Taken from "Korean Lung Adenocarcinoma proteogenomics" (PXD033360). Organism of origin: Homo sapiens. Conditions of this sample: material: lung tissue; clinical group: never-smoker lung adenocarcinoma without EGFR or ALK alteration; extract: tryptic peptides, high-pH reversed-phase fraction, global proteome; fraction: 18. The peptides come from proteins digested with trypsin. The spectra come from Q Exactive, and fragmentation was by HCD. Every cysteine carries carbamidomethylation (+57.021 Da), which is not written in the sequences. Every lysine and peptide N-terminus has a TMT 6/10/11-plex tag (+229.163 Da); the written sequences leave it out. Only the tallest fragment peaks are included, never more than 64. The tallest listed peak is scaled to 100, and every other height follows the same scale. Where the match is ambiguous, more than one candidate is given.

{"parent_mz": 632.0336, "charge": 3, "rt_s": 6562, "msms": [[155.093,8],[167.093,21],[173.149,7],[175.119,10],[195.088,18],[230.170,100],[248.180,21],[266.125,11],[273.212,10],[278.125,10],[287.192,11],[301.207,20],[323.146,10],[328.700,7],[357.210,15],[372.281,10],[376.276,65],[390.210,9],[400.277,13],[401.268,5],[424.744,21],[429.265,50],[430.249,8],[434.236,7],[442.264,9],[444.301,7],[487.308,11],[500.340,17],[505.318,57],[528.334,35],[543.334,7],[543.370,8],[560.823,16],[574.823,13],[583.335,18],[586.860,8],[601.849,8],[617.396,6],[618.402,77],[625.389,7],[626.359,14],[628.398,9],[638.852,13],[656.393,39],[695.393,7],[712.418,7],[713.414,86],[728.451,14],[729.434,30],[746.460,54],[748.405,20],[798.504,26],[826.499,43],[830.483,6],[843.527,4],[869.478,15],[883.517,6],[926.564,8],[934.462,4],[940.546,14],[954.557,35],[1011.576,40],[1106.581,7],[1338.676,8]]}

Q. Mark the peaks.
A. 167.093 int GH-CO, 195.088 int GH, 230.170 intact tag, 266.125 int HQ, 273.212 a1, 301.207 b1, 323.146 int QGH, 376.276 y1, 401.268 a2, 429.265 b2, 442.264 y5++, 487.308 y2-H2O, 500.340 a3, 505.318 y2, 528.334 b3, 574.823 b9++, 618.402 y3, 626.359 precursor-NH3+++, 628.398 a4, 638.852 b10++, 656.393 b4, 695.393 b11++, 713.414 b5, 728.451 y4-H2O, 729.434 y4-NH3, 746.460 y4, 798.504 a6, 826.499 b6, 883.517 y5, 926.564 a7, 940.546 y6, 954.557 b7, 1011.576 b8

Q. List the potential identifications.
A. AQVQGLQGHQLEK
Est. probability: 99%
Other possibilities: none

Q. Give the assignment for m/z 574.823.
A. m/z 574.823: b9++, the first 9 residues (AQVQGLQGH), charge 2+.

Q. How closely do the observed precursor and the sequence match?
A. From the calculated m/z, 632.0352, an error of -2.5 ppm follows.

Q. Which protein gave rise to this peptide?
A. Rho GTPase-activating protein 31 (ARHGAP31, Q2M1Z3), residues 929 to 941.

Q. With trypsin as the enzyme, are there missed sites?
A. Zero.